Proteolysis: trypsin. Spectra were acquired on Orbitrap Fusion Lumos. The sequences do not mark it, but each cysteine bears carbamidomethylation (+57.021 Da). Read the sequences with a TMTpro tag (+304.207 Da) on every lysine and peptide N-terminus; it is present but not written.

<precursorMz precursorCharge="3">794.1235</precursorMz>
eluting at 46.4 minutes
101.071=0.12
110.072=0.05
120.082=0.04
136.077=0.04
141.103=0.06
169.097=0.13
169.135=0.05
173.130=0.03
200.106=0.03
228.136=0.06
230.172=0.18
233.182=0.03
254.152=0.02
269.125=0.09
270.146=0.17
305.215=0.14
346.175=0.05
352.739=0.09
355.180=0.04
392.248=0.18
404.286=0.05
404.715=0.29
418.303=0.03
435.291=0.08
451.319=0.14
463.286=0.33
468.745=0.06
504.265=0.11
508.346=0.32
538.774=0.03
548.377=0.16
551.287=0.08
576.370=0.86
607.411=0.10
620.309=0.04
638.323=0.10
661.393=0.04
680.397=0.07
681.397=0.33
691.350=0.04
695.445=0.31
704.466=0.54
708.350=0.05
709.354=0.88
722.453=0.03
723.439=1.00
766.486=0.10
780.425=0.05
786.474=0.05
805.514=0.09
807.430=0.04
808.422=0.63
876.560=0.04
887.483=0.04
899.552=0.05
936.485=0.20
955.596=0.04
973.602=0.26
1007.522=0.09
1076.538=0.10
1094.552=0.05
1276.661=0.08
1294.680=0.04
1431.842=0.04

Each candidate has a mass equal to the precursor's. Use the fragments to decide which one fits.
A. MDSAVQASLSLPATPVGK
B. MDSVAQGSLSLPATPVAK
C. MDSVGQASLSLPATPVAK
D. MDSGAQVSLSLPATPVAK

A, which is MDSAVQASLSLPATPVGK. Matched b and y ions: 16 for A, 5 for B, 3 for C and 3 for D.

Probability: 0.99
Peak identities:
* 101.07 = imm(Q)
* 141.10 = internal PA-CO
* 169.10 = internal PA
* 200.11 = internal QA
* 228.14 = internal VQ
* 254.15 = internal PVG
* 270.15 = internal PAT
* 305.22 = whole tag
* 352.74 = y4++
* 451.32 = y1
* 508.35 = y2
* 551.29 = b2
* 607.41 = y3
* 620.31 = b3-H2O
* 638.32 = b3
* 691.35 = b4-H2O
* 704.47 = y4
* 709.35 = b4
* 780.43 = a5
* 805.51 = y5
* 808.42 = b5
* 876.56 = y6
* 936.49 = b6
* 955.60 = y7-H2O
* 973.60 = y7
* 1007.52 = b7
* 1076.54 = b8-H2O
* 1094.55 = b8
* 1276.66 = b10-H2O
* 1294.68 = b10